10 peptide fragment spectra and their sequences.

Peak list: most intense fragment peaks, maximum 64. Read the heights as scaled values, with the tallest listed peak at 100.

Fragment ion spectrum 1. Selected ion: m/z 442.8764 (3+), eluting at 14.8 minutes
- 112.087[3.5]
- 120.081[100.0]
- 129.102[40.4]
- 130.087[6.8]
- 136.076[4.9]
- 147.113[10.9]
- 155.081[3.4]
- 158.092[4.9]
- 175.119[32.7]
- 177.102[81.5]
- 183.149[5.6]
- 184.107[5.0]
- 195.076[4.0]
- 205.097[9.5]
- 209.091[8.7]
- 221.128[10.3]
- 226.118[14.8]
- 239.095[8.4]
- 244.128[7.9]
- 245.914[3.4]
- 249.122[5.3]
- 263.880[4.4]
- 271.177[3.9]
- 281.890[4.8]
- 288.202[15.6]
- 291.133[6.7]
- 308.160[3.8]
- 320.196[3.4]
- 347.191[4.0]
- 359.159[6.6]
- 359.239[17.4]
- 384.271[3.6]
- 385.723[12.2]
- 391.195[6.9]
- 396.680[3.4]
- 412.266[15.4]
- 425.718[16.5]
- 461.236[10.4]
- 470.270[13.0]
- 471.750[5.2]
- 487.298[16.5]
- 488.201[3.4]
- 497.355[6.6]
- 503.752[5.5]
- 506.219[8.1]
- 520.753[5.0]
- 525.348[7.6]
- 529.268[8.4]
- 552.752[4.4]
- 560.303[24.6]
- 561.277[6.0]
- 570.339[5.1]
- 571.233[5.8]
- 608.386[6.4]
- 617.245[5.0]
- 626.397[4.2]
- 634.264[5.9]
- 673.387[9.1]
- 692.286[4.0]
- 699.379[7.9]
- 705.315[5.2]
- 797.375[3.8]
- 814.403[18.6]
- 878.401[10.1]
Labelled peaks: 175.119 (y1 +R), 288.202 (y2 +I), 359.239 (y3 +A), 487.298 (y4 +Q), 878.401 (y7 +DEM(+15.99)), 503.752 (y8 2+ +K), 205.097 (b2 +GF), 692.286 (b6), 158.092 (y1-NH3), 271.177 (y2-NH3), 470.270 (y4-NH3), 699.379 (y6-CH4SO), 814.403 (y7-CH4SO), 471.750 (y8-CH4SO 2+), 552.752 (y9-NH3 2+), 177.102 (a2), 244.128 (int. DK), 391.195 (int. FDK), 488.201 (int. DKDE), 112.087 (Imm-R-NH3), 120.081 (Imm-F)
Best match: GFDKDEM(+15.99)QAIR via the M+1 peak
Estimated confidence: 99%
Alternative assignments: none
Cleavages seen: 8 of 10

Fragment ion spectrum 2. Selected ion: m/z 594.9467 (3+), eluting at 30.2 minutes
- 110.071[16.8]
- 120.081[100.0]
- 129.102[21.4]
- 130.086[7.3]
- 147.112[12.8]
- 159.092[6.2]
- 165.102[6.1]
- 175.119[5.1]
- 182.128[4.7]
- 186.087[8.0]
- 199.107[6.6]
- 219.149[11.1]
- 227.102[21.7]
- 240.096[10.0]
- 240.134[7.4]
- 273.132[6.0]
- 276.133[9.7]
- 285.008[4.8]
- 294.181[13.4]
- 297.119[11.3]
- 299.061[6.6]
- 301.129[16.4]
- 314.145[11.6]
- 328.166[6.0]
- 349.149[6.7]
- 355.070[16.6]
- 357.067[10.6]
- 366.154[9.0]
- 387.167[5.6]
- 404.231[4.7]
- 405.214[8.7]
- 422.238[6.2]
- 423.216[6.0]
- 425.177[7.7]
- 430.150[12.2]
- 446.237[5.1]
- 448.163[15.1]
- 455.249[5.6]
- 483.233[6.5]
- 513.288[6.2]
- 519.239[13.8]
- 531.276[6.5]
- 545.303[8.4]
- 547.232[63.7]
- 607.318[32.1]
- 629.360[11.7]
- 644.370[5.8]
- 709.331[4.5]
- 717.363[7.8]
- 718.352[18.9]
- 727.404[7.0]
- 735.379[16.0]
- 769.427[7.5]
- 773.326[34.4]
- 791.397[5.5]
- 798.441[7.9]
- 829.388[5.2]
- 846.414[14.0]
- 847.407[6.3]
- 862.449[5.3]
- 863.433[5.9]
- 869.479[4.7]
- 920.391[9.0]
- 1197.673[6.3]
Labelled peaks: 147.112 (y1 +K), 294.181 (y2 +F), 422.238 (y3 +Q), 607.318 (y5 +GQ), 735.379 (y6 +Q), 863.433 (y7 +Q), 301.129 (b2 +HY), 448.163 (b3 +M(+15.99)), 547.232 (b4 +V), 773.326 (b6 +PE), 387.167 (b6 2+), 920.391 (b7 +F), 129.102 (y1-H2O), 130.086 (y1-NH3), 404.231 (y3-H2O), 405.214 (y3-NH3), 718.352 (y6-NH3), 846.414 (y7-NH3), 430.150 (b3-H2O), 483.233 (b4-CH4SO), 709.331 (b6-CH4SO), 273.132 (a2), 519.239 (a4), 186.087 (int. QG), 199.107 (int. PE-CO), 227.102 (int. PE), 276.133 (int. FQ), 314.145 (int. QQG), 110.071 (Imm-H), 120.081 (Imm-F)
Best match: HYM(+15.99)VPEFQQGQQFK
Estimated confidence: 99%
Alternative assignments: none
Precursor error: -0.7 ppm
Cleavages seen: 10 of 13
Peptide ends: one end was not made by the enzyme

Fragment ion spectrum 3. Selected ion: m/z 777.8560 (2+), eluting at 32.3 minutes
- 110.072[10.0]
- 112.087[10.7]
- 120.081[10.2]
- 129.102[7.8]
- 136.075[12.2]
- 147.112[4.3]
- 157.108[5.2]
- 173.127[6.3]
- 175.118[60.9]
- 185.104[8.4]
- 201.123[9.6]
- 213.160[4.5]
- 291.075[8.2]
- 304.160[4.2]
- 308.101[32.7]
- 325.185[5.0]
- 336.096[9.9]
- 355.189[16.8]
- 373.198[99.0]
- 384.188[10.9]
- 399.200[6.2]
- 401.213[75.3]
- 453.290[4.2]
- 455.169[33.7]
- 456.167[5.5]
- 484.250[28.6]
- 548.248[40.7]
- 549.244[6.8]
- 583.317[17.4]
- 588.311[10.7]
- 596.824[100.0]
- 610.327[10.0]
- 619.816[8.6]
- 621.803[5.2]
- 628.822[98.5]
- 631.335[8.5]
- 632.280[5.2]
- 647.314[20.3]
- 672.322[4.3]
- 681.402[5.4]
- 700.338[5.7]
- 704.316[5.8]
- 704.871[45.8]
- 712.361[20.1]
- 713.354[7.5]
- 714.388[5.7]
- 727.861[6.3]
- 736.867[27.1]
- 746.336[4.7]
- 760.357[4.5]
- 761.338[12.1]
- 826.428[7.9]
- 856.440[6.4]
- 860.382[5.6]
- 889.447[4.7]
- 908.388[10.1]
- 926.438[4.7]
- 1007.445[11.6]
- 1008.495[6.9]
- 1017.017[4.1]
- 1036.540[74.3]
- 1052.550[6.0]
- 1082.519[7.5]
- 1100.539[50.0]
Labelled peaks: 175.118 (y1 +R), 304.160 (y2 +E), 401.213 (y3 +P), 548.248 (y4 +M(+15.99)), 647.314 (y5 +V), 889.447 (y7 +LE), 1100.539 (y9 +PN), 628.822 (y10 2+ +R), 704.316 (y11 2+ +C(+47.98)), 455.169 (b3 +FC(+47.98)R), 908.388 (b7), 1007.445 (b8 +V), 157.108 (y1-H2O), 384.188 (y3-NH3), 484.250 (y4-CH4SO), 583.317 (y5-CH4SO), 712.361 (y6-CH4SO), 1036.540 (y9-CH4SO), 1082.519 (y9-H2O), 596.824 (y10-CH4SO 2+), 619.816 (y10-H2O 2+), 672.322 (y11-CH4SO 2+), 761.338 (b6-H2O), 325.185 (int. PNL), 112.087 (Imm-R-NH3), 120.081 (Imm-F)
Best match: FC(+47.98)RPNLEVM(+15.99)PER
Estimated confidence: 90%
Alternative assignments: none
Precursor error: +0.5 ppm
Cleavages seen: 9 of 11

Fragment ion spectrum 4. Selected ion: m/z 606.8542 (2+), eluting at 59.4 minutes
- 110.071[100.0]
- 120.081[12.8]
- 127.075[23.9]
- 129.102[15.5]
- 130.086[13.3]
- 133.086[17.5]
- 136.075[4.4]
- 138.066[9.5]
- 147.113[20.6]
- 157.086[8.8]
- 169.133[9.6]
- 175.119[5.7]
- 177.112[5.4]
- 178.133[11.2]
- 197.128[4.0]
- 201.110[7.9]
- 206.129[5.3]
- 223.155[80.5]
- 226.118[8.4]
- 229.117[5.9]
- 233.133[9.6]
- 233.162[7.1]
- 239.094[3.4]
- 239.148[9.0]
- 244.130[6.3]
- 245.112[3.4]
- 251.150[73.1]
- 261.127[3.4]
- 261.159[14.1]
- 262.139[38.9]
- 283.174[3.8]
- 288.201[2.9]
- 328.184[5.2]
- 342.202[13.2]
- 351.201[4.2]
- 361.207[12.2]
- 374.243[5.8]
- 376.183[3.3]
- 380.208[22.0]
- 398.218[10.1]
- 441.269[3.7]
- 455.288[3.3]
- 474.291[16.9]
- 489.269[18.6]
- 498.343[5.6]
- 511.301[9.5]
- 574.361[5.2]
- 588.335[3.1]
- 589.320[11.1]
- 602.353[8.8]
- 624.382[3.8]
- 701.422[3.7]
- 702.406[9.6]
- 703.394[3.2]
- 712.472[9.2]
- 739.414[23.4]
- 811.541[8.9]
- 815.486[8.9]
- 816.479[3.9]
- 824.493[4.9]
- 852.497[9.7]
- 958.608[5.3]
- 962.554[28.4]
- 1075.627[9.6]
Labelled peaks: 147.113 (y1 +K), 262.139 (y2 +D), 361.207 (y3 +V), 474.291 (y4 +L), 589.320 (y5 +D), 702.406 (y6 +L), 815.486 (y7 +L), 962.554 (y8 +F), 251.150 (b2 +HL), 398.218 (b3 +F), 511.301 (b4 +L), 624.382 (b5 +L), 739.414 (b6 +D), 852.497 (b7 +L), 129.102 (y1-H2O), 130.086 (y1-NH3), 244.130 (y2-H2O), 245.112 (y2-NH3), 380.208 (b3-H2O), 223.155 (a2), 229.117 (int. LD), 233.162 (int. LF-CO), 261.159 (int. LF), 328.184 (int. DLV), 342.202 (int. LLD), 374.243 (int. LFL), 441.269 (int. LDLV), 455.288 (int. LLDL), 489.269 (int. FLLD), 110.071 (Imm-H), 120.081 (Imm-F)
Best match: HLFLLDLVDK
Estimated confidence: 99%
Alternative assignments: none
Precursor error: +2.0 ppm
Cleavages seen: 8 of 9
Peptide ends: one end was not made by the enzyme

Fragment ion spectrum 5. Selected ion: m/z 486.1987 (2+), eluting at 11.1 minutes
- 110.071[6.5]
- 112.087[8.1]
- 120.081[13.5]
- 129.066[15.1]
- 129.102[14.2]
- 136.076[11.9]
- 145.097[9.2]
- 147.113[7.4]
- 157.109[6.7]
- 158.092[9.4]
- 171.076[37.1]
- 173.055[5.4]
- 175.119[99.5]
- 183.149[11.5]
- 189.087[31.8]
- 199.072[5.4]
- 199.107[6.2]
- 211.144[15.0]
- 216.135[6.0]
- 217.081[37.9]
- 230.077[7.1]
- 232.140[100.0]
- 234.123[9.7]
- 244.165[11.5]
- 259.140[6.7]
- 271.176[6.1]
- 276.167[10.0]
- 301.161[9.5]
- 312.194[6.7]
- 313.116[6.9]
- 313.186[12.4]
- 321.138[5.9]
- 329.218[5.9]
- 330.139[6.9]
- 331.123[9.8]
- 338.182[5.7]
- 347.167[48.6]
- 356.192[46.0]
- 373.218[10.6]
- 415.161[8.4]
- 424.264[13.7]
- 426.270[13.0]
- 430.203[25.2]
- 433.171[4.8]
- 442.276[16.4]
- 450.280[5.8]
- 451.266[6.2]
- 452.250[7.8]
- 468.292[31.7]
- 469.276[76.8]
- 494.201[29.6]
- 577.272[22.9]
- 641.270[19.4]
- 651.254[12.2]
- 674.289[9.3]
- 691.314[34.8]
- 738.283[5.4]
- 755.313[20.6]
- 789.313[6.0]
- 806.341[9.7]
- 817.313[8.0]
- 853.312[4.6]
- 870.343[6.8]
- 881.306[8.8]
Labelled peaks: 175.119 (y1 +R), 232.140 (y2 +G), 347.167 (y3 +N(+0.98)), 494.201 (y4 +M(+15.99)), 641.270 (y5 +F), 321.138 (y5 2+), 755.313 (y6 +N), 870.343 (y7 +D), 217.081 (b2 +TD), 331.123 (b3 +N), 157.109 (y1-H2O), 158.092 (y1-NH3), 330.139 (y3-NH3), 430.203 (y4-CH4SO), 577.272 (y5-CH4SO), 691.314 (y6-CH4SO), 738.283 (y6-NH3), 806.341 (y7-CH4SO), 853.312 (y7-NH3), 199.072 (b2-H2O), 313.116 (b3-H2O), 189.087 (a2), 173.055 (int. N(+0.98)G), 230.077 (int. DN), 112.087 (Imm-R-NH3), 120.081 (Imm-F)
Best match: TDNFM(+15.99)N(+0.98)GR
Estimated confidence: 99%
Alternative assignments: none
Precursor error: +1.4 ppm
Cleavages seen: 7 of 7

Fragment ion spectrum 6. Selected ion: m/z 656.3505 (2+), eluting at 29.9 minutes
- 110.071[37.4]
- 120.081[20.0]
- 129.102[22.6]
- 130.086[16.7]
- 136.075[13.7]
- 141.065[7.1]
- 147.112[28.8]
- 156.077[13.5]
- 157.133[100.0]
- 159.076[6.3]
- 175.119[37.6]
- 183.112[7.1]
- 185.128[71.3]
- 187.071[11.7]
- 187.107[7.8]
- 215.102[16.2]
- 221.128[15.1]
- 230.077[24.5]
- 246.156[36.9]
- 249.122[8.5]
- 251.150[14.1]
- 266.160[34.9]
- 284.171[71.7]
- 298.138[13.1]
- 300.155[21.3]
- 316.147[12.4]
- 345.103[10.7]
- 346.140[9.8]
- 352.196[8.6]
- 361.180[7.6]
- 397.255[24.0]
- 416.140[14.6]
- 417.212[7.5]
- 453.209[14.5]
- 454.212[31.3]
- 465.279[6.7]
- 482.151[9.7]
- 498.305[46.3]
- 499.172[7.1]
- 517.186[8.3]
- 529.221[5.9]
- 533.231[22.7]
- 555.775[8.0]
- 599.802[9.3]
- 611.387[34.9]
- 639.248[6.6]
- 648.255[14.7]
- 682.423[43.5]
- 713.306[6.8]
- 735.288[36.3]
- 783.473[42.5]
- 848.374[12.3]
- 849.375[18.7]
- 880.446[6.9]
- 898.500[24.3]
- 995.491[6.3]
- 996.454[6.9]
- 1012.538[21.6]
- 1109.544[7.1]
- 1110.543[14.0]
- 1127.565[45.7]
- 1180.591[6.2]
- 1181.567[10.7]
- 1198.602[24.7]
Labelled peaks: 147.112 (y1 +K), 284.171 (y2 +H), 397.255 (y3 +L), 498.305 (y4 +T), 611.387 (y5 +L), 682.423 (y6 +A), 783.473 (y7 +T), 898.500 (y8 +D), 1012.538 (y9 +N), 1127.565 (y10 +D), 1198.602 (y11 +A), 599.802 (y11 2+), 185.128 (b2 +IA), 300.155 (b3 +D), 529.221 (b5 +ND), 129.102 (y1-H2O), 130.086 (y1-NH3), 266.160 (y2-H2O), 1110.543 (y10-NH3), 555.775 (y10-NH3 2+), 1180.591 (y11-H2O), 1181.567 (y11-NH3), 157.133 (a2), 159.076 (int. AD-CO), 187.071 (int. AD), 230.077 (int. DN), 251.150 (int. LH), 345.103 (int. DND), 352.196 (int. TLH), 416.140 (int. ADND), 465.279 (int. LTLH), 110.071 (Imm-H)
Best match: IADNDTALTLHK
Estimated confidence: 99%
Alternative assignments: none
Precursor error: +2.6 ppm
Cleavages seen: 11 of 11
Peptide ends: one end was not made by the enzyme

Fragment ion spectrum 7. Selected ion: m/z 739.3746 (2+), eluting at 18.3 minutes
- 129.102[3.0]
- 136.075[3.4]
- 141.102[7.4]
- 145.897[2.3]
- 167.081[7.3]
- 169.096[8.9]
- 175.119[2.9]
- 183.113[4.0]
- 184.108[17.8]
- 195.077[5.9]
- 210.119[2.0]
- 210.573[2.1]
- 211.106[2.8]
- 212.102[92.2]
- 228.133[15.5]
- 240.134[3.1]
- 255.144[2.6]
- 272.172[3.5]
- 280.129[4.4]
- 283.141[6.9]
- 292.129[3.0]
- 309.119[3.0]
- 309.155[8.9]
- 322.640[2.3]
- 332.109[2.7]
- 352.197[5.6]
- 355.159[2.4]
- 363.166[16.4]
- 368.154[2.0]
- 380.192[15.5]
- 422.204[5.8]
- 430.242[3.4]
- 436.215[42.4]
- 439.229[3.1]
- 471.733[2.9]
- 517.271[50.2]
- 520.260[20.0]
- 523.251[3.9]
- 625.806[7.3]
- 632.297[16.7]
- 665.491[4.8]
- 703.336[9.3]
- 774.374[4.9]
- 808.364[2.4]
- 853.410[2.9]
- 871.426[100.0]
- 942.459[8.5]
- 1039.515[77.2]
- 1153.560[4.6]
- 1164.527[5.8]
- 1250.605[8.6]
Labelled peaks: 175.119 (y1 +R), 272.172 (y2 +P), 430.242 (y4 +SA), 517.271 (y5 +S), 632.297 (y6 +N(+0.98)), 703.336 (y7 +A), 774.374 (y8 +A), 871.426 (y9 +P), 436.215 (y9 2+), 942.459 (y10 +A), 471.733 (y10 2+), 1039.515 (y11 +P), 520.260 (y11 2+), 1153.560 (y12 +N), 1250.605 (y13 +P), 625.806 (y13 2+), 228.133 (b2 +LN), 439.229 (b4 +PN), 255.144 (y2-NH3), 853.410 (y9-H2O), 211.106 (b2-NH3), 422.204 (b4-NH3), 141.102 (int. PA-CO), 169.096 (int. PA), 184.108 (int. NP-CO), 212.102 (int. NP), 240.134 (int. APA), 283.141 (int. NPA), 309.155 (int. PNP), 355.159 (int. PAAN(+0.98)), 380.192 (int. PNPA), 523.251 (int. PAPAAN(+0.98))
Best match: LNPNPAPAAN(+0.98)SSAPR
Estimated confidence: 99%
Alternative assignments: none
Precursor error: +1.7 ppm
Cleavages seen: 12 of 14

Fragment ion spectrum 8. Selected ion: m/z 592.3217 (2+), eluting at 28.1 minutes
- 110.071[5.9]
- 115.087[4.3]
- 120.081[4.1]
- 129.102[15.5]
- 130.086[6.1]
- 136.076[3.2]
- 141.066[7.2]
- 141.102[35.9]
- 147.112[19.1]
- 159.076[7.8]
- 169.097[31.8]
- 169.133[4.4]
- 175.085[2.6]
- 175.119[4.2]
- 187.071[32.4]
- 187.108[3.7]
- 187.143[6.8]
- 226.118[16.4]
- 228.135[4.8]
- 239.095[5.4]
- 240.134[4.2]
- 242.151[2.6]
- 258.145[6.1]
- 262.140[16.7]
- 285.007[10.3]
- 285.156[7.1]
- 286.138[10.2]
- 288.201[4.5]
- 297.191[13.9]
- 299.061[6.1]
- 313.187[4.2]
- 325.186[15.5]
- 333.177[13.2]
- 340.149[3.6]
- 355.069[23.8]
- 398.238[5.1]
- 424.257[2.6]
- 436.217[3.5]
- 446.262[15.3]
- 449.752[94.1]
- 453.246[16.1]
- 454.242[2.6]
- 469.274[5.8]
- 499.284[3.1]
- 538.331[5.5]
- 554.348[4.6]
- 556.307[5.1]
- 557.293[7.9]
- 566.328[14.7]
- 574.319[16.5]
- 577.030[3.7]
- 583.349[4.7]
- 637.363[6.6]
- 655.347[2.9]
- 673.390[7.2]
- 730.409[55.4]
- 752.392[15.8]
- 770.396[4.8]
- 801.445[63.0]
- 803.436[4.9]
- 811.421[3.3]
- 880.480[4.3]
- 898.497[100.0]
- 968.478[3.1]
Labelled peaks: 147.112 (y1 +K), 262.140 (y2 +D), 333.177 (y3 +A), 446.262 (y4 +L), 574.319 (y5 +Q), 673.390 (y6 +V), 730.409 (y7 +G), 801.445 (y8 +A), 898.497 (y9 +P), 449.752 (y9 2+), 499.284 (y10 2+ +V), 187.071 (b2 +AD), 286.138 (b3 +V), 129.102 (y1-H2O), 130.086 (y1-NH3), 556.307 (y5-H2O), 557.293 (y5-NH3), 880.480 (y9-H2O), 436.217 (b5-H2O), 159.076 (a2), 258.145 (a3), 141.102 (int. PA-CO), 169.097 (int. PA), 226.118 (int. PAG), 228.135 (int. VQ), 242.151 (int. QL), 285.156 (int. GVQ), 313.187 (int. QLA), 325.186 (int. VPAG), 398.238 (int. GVQL), 453.246 (int. PAGVQ), 566.328 (int. PAGVQL)
Best match: ADVPAGVQLADK
Estimated confidence: 99%
Alternative assignments: none
Precursor error: +3.7 ppm
Cleavages seen: 10 of 11
Peptide ends: one end was not made by the enzyme

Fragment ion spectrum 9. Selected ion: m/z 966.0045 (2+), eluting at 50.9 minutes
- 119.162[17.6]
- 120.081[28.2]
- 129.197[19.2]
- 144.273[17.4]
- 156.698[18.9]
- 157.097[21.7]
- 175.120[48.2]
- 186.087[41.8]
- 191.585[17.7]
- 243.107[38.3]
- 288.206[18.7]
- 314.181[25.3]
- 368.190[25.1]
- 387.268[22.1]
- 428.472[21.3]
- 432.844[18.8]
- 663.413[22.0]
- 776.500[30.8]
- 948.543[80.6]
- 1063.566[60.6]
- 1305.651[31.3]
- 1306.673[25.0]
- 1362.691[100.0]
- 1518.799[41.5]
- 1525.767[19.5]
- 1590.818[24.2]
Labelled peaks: 175.120 (y1 +R), 288.206 (y2 +I), 387.268 (y3 +V), 663.413 (y5 +YL), 776.500 (y6 +L), 948.543 (y8 +GD), 1063.566 (y9 +N(+0.98)), 1305.651 (y12 +GGQ), 1362.691 (y13 +G), 1518.799 (y15 +GV), 186.087 (b2 +GQ), 243.107 (b3 +G), 157.097 (int. GV)
Best match: GQGVAGVGGGQN(+0.98)GDLYLVIR
Estimated confidence: 99%
Alternative assignments: none
Precursor error: +1.9 ppm
Cleavages seen: 12 of 19

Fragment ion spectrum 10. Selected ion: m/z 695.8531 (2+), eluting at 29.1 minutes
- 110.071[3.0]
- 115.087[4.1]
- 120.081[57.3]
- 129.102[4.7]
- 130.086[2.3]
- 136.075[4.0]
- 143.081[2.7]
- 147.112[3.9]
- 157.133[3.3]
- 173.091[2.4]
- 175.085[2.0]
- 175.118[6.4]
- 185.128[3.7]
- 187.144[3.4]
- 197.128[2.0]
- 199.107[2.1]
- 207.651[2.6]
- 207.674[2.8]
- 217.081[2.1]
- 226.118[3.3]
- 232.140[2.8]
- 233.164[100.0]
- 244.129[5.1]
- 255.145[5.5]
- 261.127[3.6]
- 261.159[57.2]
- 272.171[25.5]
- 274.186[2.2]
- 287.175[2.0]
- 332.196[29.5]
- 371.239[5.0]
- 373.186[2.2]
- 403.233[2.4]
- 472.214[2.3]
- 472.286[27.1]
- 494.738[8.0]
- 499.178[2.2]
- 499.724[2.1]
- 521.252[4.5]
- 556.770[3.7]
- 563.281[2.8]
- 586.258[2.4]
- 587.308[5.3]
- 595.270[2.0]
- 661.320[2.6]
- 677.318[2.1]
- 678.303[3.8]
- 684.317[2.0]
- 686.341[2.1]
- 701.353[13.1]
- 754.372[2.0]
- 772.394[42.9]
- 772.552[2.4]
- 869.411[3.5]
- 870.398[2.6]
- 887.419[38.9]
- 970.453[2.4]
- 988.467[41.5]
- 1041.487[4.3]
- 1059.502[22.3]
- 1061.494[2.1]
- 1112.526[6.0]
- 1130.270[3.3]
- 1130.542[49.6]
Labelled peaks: 175.118 (y1 +R), 272.171 (y2 +P), 371.239 (y3 +V), 472.286 (y4 +T), 587.308 (y5 +D), 701.353 (y6 +N), 772.394 (y7 +A), 887.419 (y8 +N(+0.98)), 988.467 (y9 +T), 494.738 (y9 2+), 1059.502 (y10 +A), 1130.542 (y11 +A), 261.159 (b2 +FI), 332.196 (b3 +A), 403.233 (b4 +A), 255.145 (y2-NH3), 869.411 (y8-H2O), 870.398 (y8-NH3), 970.453 (y9-H2O), 1041.487 (y10-H2O), 521.252 (y10-H2O 2+), 1112.526 (y11-H2O), 556.770 (y11-H2O 2+), 233.164 (a2), 115.087 (int. AA-CO), 143.081 (int. AA), 157.133 (int. IA-CO), 173.091 (int. AT), 185.128 (int. IA), 197.128 (int. VP), 217.081 (int. TN(+0.98)), 226.118 (int. AAT-H2O), 244.129 (int. AAT), 120.081 (Imm-F)
Best match: FIAATN(+0.98)ANDTVPR
Estimated confidence: 99%
Alternative assignments: none
Precursor error: +2.0 ppm
Cleavages seen: 11 of 12

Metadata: The peptides result from digestion with trypsin. Run on Q Exactive, fragmented with HCD.